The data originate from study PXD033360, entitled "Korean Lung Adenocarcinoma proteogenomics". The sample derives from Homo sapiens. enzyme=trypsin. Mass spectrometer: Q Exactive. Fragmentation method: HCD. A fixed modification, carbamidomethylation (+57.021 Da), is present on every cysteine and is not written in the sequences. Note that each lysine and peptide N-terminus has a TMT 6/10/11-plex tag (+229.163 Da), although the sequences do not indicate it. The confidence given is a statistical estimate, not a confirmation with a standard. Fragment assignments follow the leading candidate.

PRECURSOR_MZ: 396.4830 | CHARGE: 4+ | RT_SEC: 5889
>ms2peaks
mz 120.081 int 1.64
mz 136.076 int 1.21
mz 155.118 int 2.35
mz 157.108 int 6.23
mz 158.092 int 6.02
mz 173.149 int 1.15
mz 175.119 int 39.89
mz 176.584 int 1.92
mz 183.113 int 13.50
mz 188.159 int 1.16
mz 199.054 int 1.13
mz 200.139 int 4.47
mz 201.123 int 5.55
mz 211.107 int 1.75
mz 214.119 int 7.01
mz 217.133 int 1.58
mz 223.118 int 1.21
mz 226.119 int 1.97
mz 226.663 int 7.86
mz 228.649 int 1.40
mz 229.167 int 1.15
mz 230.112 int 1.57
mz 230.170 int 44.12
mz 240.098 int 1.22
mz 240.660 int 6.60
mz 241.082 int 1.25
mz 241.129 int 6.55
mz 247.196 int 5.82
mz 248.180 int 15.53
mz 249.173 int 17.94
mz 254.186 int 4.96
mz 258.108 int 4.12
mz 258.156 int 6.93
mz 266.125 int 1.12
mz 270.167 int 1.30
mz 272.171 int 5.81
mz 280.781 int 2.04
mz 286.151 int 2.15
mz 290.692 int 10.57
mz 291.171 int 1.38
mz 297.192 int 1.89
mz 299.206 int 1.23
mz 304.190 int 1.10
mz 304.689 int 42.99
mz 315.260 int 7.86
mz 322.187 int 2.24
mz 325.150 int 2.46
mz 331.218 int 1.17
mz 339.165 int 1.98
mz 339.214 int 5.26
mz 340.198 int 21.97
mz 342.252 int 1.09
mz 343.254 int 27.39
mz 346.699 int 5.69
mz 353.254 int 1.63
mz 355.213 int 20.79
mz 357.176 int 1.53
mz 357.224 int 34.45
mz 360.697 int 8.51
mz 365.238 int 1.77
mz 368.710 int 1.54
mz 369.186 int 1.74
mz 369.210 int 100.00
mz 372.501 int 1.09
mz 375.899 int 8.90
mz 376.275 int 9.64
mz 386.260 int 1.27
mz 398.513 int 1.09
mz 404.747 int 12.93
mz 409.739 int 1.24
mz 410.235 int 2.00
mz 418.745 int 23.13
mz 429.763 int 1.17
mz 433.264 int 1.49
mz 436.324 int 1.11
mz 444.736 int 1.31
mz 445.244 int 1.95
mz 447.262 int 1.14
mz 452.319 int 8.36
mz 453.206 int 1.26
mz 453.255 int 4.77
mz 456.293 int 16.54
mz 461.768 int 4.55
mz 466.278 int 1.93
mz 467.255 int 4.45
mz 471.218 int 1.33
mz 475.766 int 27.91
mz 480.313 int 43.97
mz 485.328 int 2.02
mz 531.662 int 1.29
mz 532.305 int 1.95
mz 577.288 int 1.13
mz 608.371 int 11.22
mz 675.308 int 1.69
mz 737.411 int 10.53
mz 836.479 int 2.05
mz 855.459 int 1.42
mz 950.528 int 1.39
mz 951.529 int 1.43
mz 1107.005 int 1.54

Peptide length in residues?
Number of residues: 11.

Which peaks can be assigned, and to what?
175.119 = y1 +R, 343.254 = b1 +L, 480.313 = b2 +H, 240.660 = b2(2+), 608.371 = b3 +Q, 304.689 = b3(2+), 737.411 = b4 +E, 369.210 = b4(2+), 836.479 = b5 +V, 418.745 = b5(2+), 950.528 = b6 +N, 475.766 = b6(2+), 532.305 = b7(2+) +L, 157.108 = y1-H2O, 158.092 = y1-NH3, 258.156 = y2-CH4SO, 357.224 = y3-CH4SO, 456.293 = y4-CH4SO, 360.697 = b4-NH3(2+), 409.739 = b5-H2O(2+), 410.235 = b5-NH3(2+), 467.255 = b6-NH3(2+), 315.260 = a1, 452.319 = a2, 214.119 = internal VN, 230.112 = internal QE-CO, 240.098 = internal QE-H2O, 258.108 = internal QE, 266.125 = internal HQ, 339.165 = internal QEV-H2O, 357.176 = internal QEV, 471.218 = internal QEVN, 230.170 = cleaved tag, 951.529 = b6 13C

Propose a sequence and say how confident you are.
1. LHQEVNLVVM(ox)R (good)

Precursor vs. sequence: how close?
The mass error is +10.4 ppm, as the calculated m/z is 396.4789.

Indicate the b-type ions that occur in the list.
b1, b2, b3, b4, b5, b6 and b7.